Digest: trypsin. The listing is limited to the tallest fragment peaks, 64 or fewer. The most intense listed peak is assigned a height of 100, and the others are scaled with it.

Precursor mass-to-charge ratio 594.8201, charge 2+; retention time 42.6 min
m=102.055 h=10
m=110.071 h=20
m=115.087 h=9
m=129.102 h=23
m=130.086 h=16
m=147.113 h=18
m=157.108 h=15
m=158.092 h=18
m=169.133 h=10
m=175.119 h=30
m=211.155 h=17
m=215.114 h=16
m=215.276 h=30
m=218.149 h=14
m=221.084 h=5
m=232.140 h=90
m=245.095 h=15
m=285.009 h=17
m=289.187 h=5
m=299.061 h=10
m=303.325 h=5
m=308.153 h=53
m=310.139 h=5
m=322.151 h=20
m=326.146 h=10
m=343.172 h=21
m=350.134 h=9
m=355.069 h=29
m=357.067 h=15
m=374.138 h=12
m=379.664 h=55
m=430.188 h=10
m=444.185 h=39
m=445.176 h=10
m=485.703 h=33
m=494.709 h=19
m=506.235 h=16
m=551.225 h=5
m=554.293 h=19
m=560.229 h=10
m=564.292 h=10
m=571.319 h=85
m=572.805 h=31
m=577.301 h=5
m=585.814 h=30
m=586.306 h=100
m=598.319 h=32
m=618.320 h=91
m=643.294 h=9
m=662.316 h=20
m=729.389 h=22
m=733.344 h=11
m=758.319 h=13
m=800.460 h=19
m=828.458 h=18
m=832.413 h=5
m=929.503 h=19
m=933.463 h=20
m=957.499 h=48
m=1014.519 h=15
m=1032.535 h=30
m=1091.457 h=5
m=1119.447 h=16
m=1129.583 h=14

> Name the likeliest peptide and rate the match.
* RVTVN[+0.9840]GTVEGR (confidence 99%)

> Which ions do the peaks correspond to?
{"102.055": "Imm-E", "157.108": "y(1)-H2O", "158.092": "y(1)-NH3", "175.119": "y(1)", "215.114": "y(2)-NH3", "232.140": "y(2)", "343.172": "y(3)-H2O", "554.293": "b(5)-NH3", "571.319": "b(5)", "585.814": "precursor-H2O^2", "586.306": "precursor-NH3^2", "618.320": "y(6)", "729.389": "b(7)", "733.344": "y(7)", "800.460": "a(8)", "828.458": "b(8)", "832.413": "y(8)", "929.503": "a(9)", "933.463": "y(9)", "957.499": "b(9)", "1014.519": "b(10)", "1032.535": "y(10)"}

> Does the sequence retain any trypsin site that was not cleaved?
missed=1; after R1.

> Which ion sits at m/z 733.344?
The ion y(7) gives the peak at m/z 733.344; it corresponds to the last 7 residues (NGTVEGR), charge 1+.

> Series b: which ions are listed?
b5, b7, b8, b9 and b10.